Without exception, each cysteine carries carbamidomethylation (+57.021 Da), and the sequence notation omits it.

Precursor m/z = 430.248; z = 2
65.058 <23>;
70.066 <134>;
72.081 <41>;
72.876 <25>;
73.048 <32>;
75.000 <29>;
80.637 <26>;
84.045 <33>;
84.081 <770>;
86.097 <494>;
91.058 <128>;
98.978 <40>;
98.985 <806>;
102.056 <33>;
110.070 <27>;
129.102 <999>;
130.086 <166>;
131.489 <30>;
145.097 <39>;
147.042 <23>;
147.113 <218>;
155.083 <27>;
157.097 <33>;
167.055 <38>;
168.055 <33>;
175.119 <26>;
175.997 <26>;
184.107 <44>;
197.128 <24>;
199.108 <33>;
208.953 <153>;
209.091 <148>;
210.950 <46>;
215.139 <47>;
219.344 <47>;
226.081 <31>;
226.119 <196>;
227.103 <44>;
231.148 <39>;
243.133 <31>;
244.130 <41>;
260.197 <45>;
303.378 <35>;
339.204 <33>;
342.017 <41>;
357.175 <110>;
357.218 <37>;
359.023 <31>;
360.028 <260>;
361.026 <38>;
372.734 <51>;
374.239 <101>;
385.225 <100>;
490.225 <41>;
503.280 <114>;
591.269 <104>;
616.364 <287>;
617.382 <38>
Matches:
#1 KN[Deamidated]LENIK: very high
PTMs: deamidation on N2
Share of listed intensity explained: 56%
Bonds covered: 5 of 6
Observed mass: 858.481 Da
Fragment ions:
* 129.102 = y1-H2O
* 84.081 = Imm-K-NH3
* 86.097 = Imm-L/I
* 616.364 = y5
* 147.113 = y1
* 226.119 = b2-H2O
* 130.086 = y1-NH3
* 503.280 = y4
* 357.175 = internal LEN
* 374.239 = y3
* 260.197 = y2
* 227.103 = b2-NH3
* 244.130 = b2
* 357.218 = b3
* 84.045 = Imm-E-H2O
* 102.056 = Imm-E
* 339.204 = b3-H2O

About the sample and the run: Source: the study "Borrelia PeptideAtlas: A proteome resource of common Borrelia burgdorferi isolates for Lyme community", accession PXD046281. This one is from Borreliella burgdorferi. The sample: strain: B31-5A4; method: Q Exactive.